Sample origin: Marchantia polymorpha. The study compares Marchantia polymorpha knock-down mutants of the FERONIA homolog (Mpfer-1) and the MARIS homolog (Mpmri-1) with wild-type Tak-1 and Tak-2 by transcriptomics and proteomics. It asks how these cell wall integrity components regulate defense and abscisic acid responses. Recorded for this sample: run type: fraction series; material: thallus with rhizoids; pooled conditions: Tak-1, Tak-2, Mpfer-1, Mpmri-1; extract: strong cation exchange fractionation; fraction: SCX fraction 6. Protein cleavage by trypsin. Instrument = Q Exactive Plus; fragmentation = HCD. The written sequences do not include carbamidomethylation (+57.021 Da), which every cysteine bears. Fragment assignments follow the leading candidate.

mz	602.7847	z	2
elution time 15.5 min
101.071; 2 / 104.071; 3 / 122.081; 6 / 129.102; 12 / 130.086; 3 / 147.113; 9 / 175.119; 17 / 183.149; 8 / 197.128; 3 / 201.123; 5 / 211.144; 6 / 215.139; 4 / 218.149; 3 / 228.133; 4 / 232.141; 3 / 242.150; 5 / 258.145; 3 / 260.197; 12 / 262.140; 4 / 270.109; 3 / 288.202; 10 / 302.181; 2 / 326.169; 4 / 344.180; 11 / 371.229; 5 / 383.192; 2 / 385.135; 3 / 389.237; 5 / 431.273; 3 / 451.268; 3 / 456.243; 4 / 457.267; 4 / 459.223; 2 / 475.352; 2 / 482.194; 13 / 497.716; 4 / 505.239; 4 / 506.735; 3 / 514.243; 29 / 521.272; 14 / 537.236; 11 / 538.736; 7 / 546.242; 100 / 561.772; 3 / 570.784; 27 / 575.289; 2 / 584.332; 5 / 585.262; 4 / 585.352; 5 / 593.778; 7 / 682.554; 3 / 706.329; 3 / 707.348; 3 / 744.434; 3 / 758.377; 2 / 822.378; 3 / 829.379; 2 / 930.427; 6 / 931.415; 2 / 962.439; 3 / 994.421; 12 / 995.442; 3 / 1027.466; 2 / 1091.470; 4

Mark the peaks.
y1-H2O = 129.102, y1-NH3 = 130.086, y1 = 147.113, a2 = 183.149, b2 = 211.144, int(PGD) = 270.109, b4 = 383.192, int(PGDD) = 385.135, y4 = 431.273, y9^2 = 497.716, y10-CH4SO^2 = 514.243, y10-H2O^2 = 537.236, y10^2 = 546.242, precursor-CH4SO^2 = 570.784, precursor-H2O^2 = 593.778, y6 = 707.348, y7-CH4SO = 758.377, y7 = 822.378, y9-CH4SO = 930.427, y9 = 994.421, y10 = 1091.470

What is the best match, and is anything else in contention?
1) LPGDDM(ox)EAGRK, 99%

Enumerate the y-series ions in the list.
y1, y4, y6, y7, y9 and y10.

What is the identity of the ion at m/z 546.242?
Ion: y10^2. m/z: 546.242. Corresponds to the last 10 residues (PGDDMEAGRK), charge 2+.

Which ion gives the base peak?
Peak m/z 546.242 -> y10^2: the last 10 residues (PGDDMEAGRK), charge 2+.